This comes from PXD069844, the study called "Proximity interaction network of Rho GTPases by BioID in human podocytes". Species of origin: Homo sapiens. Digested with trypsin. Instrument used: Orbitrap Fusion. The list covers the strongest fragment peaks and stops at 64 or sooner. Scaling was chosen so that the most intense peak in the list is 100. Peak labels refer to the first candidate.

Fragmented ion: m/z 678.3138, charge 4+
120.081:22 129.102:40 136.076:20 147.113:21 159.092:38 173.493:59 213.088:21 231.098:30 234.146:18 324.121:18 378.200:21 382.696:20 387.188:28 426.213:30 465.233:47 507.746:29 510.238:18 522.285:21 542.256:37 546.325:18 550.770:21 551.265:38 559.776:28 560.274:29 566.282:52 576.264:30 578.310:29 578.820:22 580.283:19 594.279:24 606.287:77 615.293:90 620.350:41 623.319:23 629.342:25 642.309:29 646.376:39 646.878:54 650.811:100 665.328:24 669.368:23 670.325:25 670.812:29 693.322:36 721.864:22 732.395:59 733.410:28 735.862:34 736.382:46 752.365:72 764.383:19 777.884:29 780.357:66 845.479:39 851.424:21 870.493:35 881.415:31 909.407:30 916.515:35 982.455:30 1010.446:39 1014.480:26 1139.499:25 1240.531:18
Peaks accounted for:
| m/z | ion |
|---|---|
| 120.081 | b2-17(2+) |
| 129.102 | y1-18 |
| 136.076 | imm(Y) |
| 147.113 | y1 |
| 159.092 | imm(W) |
| 213.088 | int. TE-18 |
| 231.098 | int. TE |
| 234.146 | y2 |
| 378.200 | y4 |
| 382.696 | b6(2+) |
| 426.213 | b7(2+) |
| 465.233 | y5 |
| 507.746 | b8(2+) |
| 522.285 | b4 |
| 542.256 | b9-18(2+) |
| 551.265 | b9(2+) |
| 576.264 | y6-18 |
| 594.279 | y6 |
| 606.287 | b10-18(2+) |
| 615.293 | b10(2+) |
| 650.811 | b11(2+) |
| 670.325 | b12-18(2+) |
| 670.812 | b12-17(2+) |
| 735.862 | b13(2+) |
| 764.383 | b6 |
| 777.884 | b14-17(2+) |
| 780.357 | y7 |
| 851.424 | b7 |
| 909.407 | y8 |
| 1010.446 | y9 |
| 1014.480 | b8 |
| 1139.499 | y10 |
| 1240.531 | y11 |
Candidate sequences:
1) RVEHNQSYSQAGITETEWT[Formyl]SGSSK | low
2) RVEHNQSYSQAGITET[Formyl]EWTSGSSK | very low
The site of the modification is ambiguous.
Precursor neutral mass: 2709.226 Da